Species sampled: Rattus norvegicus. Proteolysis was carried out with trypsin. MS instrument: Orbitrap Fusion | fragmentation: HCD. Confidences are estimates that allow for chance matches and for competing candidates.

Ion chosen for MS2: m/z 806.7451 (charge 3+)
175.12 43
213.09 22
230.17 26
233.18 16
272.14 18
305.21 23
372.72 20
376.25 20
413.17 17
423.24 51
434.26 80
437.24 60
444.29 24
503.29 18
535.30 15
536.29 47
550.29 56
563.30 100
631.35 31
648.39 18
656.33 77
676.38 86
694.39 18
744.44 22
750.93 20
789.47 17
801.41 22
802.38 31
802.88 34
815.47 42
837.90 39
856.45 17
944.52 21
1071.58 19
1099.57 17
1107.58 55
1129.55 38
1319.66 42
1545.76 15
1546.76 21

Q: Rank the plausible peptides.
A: (tmtpro)-RPGEEPEPDYEAIQTLNR 99%

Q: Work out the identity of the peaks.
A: 175.12: y_1 +R | 503.29: y_4 +TLN | 631.35: y_5 +Q | 815.47: y_7 +AI | 944.52: y_8 +E | 1107.58: y_9 +Y | 1319.66: y_11 +PD | 1545.76: y_13 +PE | 744.44: b_4 | 372.72: b_4(2+) | 437.24: b_5(2+) +E | 1099.57: b_7 +PE | 550.29: b_7(2+) | 656.33: b_9(2+) +PD | 802.38: b_11(2+) +YE | 837.90: b_12(2+) +A | 272.14: y_2-NH3 | 856.45: b_5-NH3 | 1071.58: a_7 | 213.09: int PD | 413.17: int PGEE | 305.21: cleaved tag | 802.88: b_11(2+) 13C | 1546.76: y_13 13C

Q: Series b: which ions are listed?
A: b4, b5, b7, b9, b11 and b12.